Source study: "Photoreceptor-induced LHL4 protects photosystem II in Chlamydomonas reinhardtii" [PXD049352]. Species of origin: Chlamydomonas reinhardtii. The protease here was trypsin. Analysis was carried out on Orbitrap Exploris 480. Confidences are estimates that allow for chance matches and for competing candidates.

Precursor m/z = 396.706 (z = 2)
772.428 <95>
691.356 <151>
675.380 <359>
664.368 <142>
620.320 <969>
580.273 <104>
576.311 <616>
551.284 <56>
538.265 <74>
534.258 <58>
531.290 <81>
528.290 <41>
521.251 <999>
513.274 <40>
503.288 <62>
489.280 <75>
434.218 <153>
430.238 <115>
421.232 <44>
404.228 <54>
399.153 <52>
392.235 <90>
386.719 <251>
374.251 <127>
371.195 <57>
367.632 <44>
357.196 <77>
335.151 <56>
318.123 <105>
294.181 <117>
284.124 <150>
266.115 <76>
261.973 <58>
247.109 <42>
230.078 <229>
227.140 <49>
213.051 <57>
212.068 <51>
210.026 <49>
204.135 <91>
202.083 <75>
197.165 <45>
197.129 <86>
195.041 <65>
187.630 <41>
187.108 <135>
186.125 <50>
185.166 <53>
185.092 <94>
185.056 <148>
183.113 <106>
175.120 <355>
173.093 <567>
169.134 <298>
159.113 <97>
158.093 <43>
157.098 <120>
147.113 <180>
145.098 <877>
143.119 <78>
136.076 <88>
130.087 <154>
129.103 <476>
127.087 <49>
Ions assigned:
145.10	a2
158.09	y1-NH3
159.11	int VS-CO
173.09	b2
175.12	y1
187.11	int VS
318.12	y2-NH3
335.15	y2
434.22	y3
521.25	y4
620.32	y5
691.36	y6
Interpretation: TAVSVC[+57.0215]R
Match probability: 99%
Share of listed intensity explained: 43% | Backbone bonds with an ion: 6 of 6 | Protein: Uncharacterized protein (CHLRE_01g044550v5, A0A2K3E7Q0) | Stretches of unproven order: none
Probable co-eluting peptide: DNVSPVSDAKR (3+, m/z 396.54): b2 230.08, y3 374.25, y4 489.28, y5 576.31, y6 675.38, y7 772.43